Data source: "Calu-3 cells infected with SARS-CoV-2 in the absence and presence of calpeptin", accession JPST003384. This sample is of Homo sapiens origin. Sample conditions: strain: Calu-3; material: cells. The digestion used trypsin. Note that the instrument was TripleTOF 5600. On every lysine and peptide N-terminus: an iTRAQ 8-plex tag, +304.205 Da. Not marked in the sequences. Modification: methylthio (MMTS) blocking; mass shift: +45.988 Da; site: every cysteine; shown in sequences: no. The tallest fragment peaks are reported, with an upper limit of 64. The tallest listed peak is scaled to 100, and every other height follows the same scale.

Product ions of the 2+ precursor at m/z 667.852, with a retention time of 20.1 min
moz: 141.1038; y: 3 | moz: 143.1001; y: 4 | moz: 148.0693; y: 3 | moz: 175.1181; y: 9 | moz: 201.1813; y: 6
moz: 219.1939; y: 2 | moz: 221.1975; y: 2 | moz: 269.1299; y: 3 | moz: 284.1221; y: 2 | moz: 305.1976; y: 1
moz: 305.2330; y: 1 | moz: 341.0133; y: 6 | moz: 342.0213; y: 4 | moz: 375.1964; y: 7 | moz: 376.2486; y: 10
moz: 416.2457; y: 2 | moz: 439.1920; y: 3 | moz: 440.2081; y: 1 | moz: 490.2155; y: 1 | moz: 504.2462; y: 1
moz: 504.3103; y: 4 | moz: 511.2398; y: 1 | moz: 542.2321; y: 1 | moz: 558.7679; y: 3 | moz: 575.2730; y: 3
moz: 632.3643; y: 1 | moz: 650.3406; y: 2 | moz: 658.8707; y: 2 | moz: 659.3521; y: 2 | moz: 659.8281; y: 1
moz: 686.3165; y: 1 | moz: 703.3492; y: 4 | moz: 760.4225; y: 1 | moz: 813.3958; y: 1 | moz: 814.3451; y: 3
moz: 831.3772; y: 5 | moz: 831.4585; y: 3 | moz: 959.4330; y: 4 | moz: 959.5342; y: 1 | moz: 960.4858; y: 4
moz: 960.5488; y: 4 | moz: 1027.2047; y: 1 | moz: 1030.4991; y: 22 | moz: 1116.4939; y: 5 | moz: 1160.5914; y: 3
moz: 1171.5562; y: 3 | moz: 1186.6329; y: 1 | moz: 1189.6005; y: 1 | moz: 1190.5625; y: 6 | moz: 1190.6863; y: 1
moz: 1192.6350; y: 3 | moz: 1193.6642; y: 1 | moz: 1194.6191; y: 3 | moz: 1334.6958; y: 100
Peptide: AQQQAEAER - high
Bond coverage: 7 of 8 | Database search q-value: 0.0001 | From protein: Plectin (PLEC, Q15149) | Protein positions: 1751-1759 | Protein's organism: Homo sapiens | Neutral mass: 1333.689 Da
Peak labels: 175.12 is y1, 375.20 is y3, 504.25 is y4, 575.27 is y5, 376.25 is b1, 504.31 is b2, 632.36 is b3, 760.42 is b4, 831.46 is b5, 1160.59 is b8, 686.32 is y6-NH3, 1334.70 is parent